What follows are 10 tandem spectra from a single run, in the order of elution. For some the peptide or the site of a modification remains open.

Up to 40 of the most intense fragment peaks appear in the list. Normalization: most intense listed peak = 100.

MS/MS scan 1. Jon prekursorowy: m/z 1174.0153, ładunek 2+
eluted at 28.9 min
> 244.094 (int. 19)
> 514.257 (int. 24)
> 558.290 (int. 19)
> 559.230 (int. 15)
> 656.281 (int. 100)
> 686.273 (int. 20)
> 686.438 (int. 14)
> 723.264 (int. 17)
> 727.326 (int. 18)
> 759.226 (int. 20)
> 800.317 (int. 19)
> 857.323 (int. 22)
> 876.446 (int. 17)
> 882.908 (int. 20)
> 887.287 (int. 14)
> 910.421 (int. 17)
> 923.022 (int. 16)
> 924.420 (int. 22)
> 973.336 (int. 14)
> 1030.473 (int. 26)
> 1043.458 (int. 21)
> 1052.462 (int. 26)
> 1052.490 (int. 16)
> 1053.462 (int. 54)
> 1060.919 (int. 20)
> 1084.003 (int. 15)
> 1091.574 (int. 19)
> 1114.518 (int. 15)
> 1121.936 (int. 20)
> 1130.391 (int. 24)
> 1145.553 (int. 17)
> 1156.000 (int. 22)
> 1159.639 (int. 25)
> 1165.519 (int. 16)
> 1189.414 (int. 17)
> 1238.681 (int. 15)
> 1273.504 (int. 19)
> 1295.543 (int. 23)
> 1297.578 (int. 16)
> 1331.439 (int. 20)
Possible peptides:
* SHVEDGDIAGAPASSPEAPPAEQD (prob. 65%)
Neutral mass: 2346.016 Da
What each peak is:
559.23: y5
656.28: y6
727.33: y7
1295.54: y13
924.42: b9
1052.46: b11
1043.46: b22++
244.09: y2-H2O
1165.52: p-NH3++

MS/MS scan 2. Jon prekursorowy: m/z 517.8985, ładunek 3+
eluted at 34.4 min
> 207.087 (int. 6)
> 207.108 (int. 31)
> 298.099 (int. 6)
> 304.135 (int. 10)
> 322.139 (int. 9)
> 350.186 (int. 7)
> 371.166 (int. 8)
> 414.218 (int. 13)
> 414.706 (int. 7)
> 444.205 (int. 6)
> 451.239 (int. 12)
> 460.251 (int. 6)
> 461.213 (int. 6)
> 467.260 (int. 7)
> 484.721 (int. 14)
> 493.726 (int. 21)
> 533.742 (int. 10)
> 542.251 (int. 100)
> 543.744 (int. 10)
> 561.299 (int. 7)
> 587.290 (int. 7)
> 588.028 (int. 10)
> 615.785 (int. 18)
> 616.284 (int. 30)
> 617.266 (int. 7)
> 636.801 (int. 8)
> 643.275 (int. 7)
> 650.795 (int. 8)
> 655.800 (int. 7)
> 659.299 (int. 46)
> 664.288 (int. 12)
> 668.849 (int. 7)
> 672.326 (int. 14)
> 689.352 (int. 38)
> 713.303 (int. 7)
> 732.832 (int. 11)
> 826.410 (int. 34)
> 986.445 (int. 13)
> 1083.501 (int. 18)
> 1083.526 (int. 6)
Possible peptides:
* SFSFPC(+57.02)HQTGLDR (prob. 99%)
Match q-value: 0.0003 | Neutral mass: 1550.674 Da | Peptide ends: one end was not made by the enzyme
What each peak is:
460.25: y4
561.30: y5
689.35: y6
826.41: y7
986.45: y8
493.73: y8++
1083.50: y9
542.25: y9++
615.79: y10++
659.30: y11++
732.83: y12++
322.14: b3
672.33: y6-NH3
484.72: y8-H2O++
533.74: y9-NH3++
650.80: y11-NH3++
304.14: b3-H2O

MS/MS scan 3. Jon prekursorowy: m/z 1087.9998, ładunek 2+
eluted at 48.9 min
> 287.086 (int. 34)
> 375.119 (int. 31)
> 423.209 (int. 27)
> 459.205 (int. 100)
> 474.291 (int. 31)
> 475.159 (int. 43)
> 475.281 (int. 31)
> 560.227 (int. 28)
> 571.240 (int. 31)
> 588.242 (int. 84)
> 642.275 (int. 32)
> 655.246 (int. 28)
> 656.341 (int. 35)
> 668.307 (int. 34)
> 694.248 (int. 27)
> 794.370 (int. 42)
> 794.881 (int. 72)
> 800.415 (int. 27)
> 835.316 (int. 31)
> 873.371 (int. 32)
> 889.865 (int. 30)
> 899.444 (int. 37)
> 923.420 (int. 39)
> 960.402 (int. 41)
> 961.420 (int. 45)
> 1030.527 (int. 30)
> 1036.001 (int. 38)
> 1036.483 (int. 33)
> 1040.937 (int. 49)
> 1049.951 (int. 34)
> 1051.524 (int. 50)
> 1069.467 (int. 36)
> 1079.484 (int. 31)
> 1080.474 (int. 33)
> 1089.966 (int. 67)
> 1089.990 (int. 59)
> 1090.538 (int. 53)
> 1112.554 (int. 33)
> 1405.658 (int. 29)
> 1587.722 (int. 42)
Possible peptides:
* LTDEEPSTSGEQTYYDLVK (prob. 80%)
Neutral mass: 2173.985 Da
What each peak is:
474.29: y4
800.42: y6
1587.72: y14
794.37: y14++
923.42: y16++
459.21: b4
588.24: b5
873.37: b8
960.40: b9
1079.48: p-NH3++
475.16: internal TDEE

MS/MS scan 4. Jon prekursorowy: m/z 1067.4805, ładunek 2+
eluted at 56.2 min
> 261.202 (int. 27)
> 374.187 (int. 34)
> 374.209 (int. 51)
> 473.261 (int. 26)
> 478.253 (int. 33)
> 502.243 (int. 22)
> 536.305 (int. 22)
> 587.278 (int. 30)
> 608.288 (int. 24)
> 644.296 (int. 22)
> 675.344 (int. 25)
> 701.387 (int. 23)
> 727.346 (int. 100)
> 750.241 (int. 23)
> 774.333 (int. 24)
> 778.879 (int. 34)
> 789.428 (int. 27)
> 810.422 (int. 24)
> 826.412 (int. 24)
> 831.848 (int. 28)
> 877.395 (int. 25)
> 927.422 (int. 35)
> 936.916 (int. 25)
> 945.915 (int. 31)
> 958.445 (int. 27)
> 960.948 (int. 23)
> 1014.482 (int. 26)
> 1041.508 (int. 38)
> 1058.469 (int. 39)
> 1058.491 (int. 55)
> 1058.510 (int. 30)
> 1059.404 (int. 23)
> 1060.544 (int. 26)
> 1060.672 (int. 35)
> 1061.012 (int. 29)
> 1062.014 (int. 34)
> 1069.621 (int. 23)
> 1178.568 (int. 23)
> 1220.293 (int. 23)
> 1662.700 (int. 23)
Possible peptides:
* IMQVN(+0.98)GWDMTMVTHDQAR (prob. 65%)
Neutral mass: 2132.946 Da
What each peak is:
374.21: y3
727.35: y6
826.41: y7
1058.51: y9
774.33: y13++
1662.70: y14
831.85: y14++
587.28: b5
644.30: b6
608.29: y5-H2O
936.92: y16-NH3++
1059.40: b9-NH3
1058.47: p-H2O++

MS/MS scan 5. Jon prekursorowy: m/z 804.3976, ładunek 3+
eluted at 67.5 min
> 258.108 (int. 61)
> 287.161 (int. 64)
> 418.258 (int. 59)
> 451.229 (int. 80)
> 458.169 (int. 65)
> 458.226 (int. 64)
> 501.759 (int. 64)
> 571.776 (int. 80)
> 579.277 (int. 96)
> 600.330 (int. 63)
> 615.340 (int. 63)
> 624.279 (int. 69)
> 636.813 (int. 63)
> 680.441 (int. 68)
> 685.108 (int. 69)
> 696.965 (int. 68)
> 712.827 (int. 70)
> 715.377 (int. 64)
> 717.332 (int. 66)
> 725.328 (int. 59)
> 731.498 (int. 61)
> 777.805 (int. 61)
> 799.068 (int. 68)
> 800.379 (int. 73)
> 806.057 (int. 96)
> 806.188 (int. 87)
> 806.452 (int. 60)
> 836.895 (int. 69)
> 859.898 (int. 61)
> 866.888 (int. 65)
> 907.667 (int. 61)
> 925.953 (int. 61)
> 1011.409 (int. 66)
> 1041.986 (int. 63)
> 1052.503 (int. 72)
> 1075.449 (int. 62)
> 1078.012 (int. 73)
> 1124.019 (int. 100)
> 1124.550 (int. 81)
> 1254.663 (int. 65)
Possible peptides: not identified
Neutral mass: 2410.171 Da

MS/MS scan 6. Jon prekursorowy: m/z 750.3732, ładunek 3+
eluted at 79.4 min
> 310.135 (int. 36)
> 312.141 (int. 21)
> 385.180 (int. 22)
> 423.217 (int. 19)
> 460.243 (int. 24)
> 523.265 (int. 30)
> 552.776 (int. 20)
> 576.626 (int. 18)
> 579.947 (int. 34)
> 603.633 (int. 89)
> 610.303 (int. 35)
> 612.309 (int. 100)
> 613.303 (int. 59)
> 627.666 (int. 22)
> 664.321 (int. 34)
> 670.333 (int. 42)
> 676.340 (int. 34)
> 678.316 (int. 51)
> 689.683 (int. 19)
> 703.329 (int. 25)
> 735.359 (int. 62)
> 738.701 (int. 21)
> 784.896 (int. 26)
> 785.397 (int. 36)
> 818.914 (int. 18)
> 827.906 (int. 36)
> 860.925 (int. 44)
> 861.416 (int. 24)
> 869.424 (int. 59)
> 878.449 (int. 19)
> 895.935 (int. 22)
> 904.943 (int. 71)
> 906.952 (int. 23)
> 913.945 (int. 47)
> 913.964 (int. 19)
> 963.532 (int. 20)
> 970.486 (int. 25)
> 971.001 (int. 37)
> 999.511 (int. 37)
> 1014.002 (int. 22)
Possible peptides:
* ELHWHPQC(+57.02)PGLLVSTALSGF (prob. 90%)
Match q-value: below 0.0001 | Neutral mass: 2248.098 Da | Peptide ends: one end was not made by the enzyme
What each peak is:
310.14: y3
423.22: y4
703.33: b5
678.32: b11++
827.91: b14++
913.95: b16++
970.49: b17++
1014.00: b18++
664.32: y7-H2O
818.91: b14-H2O++
869.42: b15-H2O++
904.94: b16-H2O++

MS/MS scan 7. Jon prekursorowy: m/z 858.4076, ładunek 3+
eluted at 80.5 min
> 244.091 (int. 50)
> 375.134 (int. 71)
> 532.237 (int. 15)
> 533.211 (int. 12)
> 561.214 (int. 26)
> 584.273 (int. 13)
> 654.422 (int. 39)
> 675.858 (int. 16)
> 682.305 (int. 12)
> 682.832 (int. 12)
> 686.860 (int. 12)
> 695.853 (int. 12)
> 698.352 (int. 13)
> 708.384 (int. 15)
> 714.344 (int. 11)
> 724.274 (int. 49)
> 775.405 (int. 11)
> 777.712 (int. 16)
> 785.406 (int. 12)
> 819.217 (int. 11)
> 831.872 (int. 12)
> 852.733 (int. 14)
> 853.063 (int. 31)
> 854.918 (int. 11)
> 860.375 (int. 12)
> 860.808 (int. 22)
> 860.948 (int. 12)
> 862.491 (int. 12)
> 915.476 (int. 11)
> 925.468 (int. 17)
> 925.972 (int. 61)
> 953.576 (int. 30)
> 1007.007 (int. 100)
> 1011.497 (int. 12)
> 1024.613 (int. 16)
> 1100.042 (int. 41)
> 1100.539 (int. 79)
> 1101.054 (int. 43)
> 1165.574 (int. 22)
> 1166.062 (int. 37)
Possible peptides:
* DQMWYEDALASSHPIILYLHGN (prob. 90%)
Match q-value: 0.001 | Neutral mass: 2572.201 Da | Peptide ends: one end was not made by the enzyme
What each peak is:
675.86: y12++
860.95: y16++
925.47: y17++
1007.01: y18++
1100.04: y19++
1165.57: y20++
244.09: b2
375.13: b3
561.21: b4
724.27: b5
852.73: p-NH3+++
853.06: p-NH3+++ iso1
1100.54: y19++ iso1

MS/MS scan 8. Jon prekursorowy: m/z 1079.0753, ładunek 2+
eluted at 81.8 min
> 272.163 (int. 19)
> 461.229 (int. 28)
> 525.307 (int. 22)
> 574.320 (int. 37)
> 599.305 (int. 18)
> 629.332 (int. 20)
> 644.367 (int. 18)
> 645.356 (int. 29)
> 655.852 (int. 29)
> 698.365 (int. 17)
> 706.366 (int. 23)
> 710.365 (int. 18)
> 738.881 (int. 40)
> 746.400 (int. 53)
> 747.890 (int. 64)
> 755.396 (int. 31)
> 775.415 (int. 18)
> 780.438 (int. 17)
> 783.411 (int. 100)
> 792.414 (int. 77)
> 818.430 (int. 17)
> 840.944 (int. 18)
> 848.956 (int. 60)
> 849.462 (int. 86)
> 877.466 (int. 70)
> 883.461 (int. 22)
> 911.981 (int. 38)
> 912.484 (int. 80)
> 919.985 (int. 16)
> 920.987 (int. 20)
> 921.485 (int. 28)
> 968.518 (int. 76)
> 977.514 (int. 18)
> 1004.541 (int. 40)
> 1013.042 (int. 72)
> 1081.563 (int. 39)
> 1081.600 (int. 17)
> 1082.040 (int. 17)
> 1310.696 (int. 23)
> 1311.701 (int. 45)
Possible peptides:
* FMVHPAISSINLTTALGSLAN (prob. 99%)
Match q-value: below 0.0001 | Neutral mass: 2156.136 Da | Peptide ends: one end was not made by the enzyme
What each peak is:
461.23: y5
574.32: y6
645.36: y7
746.40: y8
883.46: b8
599.31: b11++
1310.70: b12
655.85: b12++
706.37: b13++
792.41: b15++
848.96: b16++
877.47: b17++
920.99: b18++
977.51: b19++
1013.04: b20++
747.89: b14-H2O++
783.41: b15-H2O++
911.98: b18-H2O++
912.48: b18-NH3++
968.52: b19-H2O++
1004.54: b20-NH3++
849.46: b16++ iso1
921.49: b18++ iso1

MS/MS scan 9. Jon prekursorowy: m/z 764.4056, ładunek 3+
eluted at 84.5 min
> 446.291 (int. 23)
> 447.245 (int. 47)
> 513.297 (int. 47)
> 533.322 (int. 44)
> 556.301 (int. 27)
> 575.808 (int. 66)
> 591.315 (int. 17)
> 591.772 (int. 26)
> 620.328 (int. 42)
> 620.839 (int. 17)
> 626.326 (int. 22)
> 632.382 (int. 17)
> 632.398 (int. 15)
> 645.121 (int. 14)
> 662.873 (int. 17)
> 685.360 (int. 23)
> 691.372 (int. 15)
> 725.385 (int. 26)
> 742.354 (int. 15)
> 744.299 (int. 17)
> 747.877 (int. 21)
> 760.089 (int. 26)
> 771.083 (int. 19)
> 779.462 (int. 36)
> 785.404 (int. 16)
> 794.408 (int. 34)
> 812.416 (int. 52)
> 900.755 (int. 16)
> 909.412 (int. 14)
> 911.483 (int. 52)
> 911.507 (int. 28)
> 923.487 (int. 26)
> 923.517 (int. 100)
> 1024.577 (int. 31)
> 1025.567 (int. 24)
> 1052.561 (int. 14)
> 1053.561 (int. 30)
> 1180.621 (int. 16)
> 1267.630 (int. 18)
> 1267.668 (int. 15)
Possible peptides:
* RPSGN(+0.98)LVSVLSGAEGSFVSSLVK (prob. 90%)
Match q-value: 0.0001 | Neutral mass: 2290.195 Da
What each peak is:
446.29: y4
533.32: y5
632.40: y6
779.46: y7
923.52: y9
1052.56: y10
1180.62: y12
1267.67: y13
626.33: b6
725.39: b7
812.42: b8
911.48: b9
1024.58: b10
556.30: b11++
620.33: b13++
923.49: b19++
794.41: b8-H2O
447.25: b9-H2O++
575.81: b12-H2O++
747.88: b16-H2O++

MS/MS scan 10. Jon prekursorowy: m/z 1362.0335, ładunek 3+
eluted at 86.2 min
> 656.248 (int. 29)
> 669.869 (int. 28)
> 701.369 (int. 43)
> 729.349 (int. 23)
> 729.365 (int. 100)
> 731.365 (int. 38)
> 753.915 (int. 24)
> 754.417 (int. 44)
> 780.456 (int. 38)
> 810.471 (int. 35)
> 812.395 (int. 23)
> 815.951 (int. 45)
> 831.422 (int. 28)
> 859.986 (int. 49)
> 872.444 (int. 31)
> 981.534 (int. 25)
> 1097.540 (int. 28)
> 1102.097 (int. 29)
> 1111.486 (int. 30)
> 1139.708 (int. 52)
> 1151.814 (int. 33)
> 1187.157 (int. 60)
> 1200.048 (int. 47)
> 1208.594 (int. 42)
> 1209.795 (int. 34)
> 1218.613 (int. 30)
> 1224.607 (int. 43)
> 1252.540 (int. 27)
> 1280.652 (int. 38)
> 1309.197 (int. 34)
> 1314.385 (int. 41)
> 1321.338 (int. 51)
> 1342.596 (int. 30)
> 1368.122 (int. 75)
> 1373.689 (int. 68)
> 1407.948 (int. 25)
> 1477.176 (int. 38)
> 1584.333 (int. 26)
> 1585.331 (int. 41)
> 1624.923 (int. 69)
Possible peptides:
* EAQTWLTSPNLDNELPAPSWNVLPAPLFTTPGHLLDK at M+1 (prob. 30%)
* EAQTWLTSPN(+0.98)LDNELPAPSWNVLPAPLFTTPGHLLDK (prob. 20%)
* EAQTWLTSPNLDN(+0.98)ELPAPSWNVLPAPLFTTPGHLLDK (prob. 10%)
The 1 Da shift has two readings: isotope or deamidation.
Neutral mass: 4083.079 Da (M+1 peak)
What each peak is for the first candidate:
981.53: y9
669.87: y12++
753.92: y14++
810.47: y15++
859.99: y16++
1102.10: y20++
729.35: b6
812.40: b7-H2O
1111.49: b10-NH3
1224.61: b11-NH3
754.42: y14++ iso1

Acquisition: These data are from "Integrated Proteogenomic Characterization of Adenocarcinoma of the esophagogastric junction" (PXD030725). This one is from Homo sapiens. Sample conditions: material: esophagogastric junction tissue. Digest: trypsin. Instrument for these spectra: autoflex.